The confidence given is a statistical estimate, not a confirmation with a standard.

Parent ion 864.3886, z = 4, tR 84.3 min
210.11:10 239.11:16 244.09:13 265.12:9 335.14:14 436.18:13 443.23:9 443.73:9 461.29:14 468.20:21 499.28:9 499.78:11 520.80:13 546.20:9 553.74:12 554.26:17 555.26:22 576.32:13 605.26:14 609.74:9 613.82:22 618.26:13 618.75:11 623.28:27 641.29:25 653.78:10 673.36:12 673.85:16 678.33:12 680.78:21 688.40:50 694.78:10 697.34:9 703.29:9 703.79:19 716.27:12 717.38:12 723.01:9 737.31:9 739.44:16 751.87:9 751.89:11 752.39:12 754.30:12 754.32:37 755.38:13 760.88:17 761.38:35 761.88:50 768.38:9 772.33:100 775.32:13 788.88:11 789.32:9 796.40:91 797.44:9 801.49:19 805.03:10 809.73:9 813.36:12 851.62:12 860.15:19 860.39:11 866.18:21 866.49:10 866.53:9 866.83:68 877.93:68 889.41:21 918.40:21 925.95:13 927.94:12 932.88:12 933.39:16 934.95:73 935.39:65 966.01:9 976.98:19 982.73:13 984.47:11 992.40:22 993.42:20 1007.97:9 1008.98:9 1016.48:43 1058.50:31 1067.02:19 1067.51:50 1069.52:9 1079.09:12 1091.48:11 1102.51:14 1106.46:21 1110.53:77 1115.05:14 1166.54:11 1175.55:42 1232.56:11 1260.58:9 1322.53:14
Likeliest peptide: not identified
Neutral mass: 3453.525 Da

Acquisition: Source species: Adineta vaga. The sample was digested using trypsin. Measured on timsTOF Pro.